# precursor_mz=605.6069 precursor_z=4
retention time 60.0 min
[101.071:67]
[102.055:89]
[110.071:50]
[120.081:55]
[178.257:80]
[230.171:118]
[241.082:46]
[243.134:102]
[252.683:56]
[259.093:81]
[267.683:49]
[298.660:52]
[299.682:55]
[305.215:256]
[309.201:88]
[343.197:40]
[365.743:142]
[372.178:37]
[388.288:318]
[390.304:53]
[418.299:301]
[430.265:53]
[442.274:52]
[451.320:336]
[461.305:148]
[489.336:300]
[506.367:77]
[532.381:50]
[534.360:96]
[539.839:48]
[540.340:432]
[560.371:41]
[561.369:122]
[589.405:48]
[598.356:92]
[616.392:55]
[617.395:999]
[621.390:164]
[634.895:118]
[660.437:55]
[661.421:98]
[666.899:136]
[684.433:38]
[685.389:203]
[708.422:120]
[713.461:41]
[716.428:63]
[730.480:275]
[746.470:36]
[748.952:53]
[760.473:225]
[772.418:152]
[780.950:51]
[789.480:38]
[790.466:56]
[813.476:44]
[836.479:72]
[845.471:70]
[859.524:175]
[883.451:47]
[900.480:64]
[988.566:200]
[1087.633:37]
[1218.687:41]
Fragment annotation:
451.320,y1
598.356,y2
299.682,y2++
685.389,y3
343.197,y3++
772.418,y4
900.480,y5
666.899,y6++
716.428,y7++
780.950,y8++
845.471,y9++
418.299,b1
489.336,b2
617.395,b3
730.480,b4
859.524,b5
988.566,b6
1087.633,b7
760.473,b8++
534.360,y2-CH4SO
267.683,y2-CH4SO++
621.390,y3-CH4SO
708.422,y4-CH4SO
836.479,y5-CH4SO
883.451,y5-NH3
634.895,y6-CH4SO++
684.433,y7-CH4SO++
748.952,y8-CH4SO++
813.476,y9-CH4SO++
390.304,a1
589.405,a3
241.082,internal EE-H2O
243.134,internal LE
259.093,internal EE
372.178,internal LEE
532.381,internal VK[TMTpro]
561.369,internal K[TMTpro]Q
660.437,internal VK[TMTpro]Q
661.421,internal EVK[TMTpro]
789.480,internal EVK[TMTpro]Q
790.466,internal EEVK[TMTpro]
101.071,imm. Q
102.055,imm. E
305.215,intact tag
Best candidate: [TMTpro]-IAQLEEVK[TMTpro]QSSM[Oxidation]K[TMTpro]
Estimated probability: 0.99
Other contenders: n/a
Modifications: a TMTpro tag on the N-terminus, a TMTpro tag on K8, oxidation on M12 and a TMTpro tag on K13; Monoisotopic mass: 2418.3974 Da; Source protein: ATP synthase peripheral stalk subunit b, mitochondrial (Atp5pb, Q9CQQ7); Organism: Mus musculus; Residues the ladder does not order: none

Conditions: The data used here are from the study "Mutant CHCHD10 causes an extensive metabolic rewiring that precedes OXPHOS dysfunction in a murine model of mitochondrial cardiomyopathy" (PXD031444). Sample source (organism): Mus musculus. The sample: material: heart. Digestion enzyme: trypsin. Spectra were acquired by HCD fragmentation; the instrument was Orbitrap Fusion Lumos.